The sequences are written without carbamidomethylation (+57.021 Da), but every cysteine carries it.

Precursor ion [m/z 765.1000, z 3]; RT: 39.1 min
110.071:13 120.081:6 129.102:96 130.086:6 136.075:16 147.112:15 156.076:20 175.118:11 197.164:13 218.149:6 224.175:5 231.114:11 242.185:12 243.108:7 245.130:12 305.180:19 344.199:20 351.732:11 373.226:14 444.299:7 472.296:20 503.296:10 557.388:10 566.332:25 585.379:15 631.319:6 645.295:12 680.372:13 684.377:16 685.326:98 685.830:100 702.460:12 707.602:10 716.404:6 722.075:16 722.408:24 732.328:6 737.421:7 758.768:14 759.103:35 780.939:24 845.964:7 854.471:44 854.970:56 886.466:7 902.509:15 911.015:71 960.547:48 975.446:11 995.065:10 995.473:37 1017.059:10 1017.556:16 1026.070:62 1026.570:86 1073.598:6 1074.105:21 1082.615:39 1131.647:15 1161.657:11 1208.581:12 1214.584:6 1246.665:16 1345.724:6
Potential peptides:
  KLMVIFSKVDVNTDRKISAK with an M+1 precursor [90%]
Molecular formula: C102H178N28O29S | Calculated monoisotopic mass: 2291.3035 Da | Explained intensity: 69% | Backbone bonds with an ion: 14 of 19 | From protein: 45 kDa calcium-binding protein (SDF4, Q9BRK5)
Fragment assignments: 120.081 Imm-F | 129.102 y1-H2O | 130.086 y1-NH3 | 147.112 y1 | 218.149 y2 | 224.175 b2-H2O | 231.114 MV internal | 242.185 b2 | 245.130 LM internal | 305.180 y3 | 344.199 LMV internal | 351.732 y6^2 | 373.226 b3 | 444.299 a4 | 472.296 b4 | 566.332 y10^2 | 585.379 b5 | 684.377 y18^3 | 702.460 y6 | 722.075 y19^3 | 722.408 y19^3 M+1 | 737.421 y13^2 | 758.768 parent-H2O^3 | 759.103 parent-NH3^3 | 780.939 y14^2 | 845.964 y15-NH3^2 | 854.471 y15^2 | 854.970 y15^2 M+1 | 902.509 y16-NH3^2 | 911.015 y16^2 | 960.547 y17^2 | 1017.059 y18-H2O^2 | 1017.556 y18-NH3^2 | 1026.070 y18^2 | 1026.570 y18^2 M+1 | 1073.598 b19^2 | 1074.105 y19-NH3^2 | 1082.615 y19^2 | 1131.647 y10 | 1161.657 b10 | 1246.665 y11 | 1345.724 y12

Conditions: The sample derives from Homo sapiens. enzyme=trypsin. Fragmentation | HCD.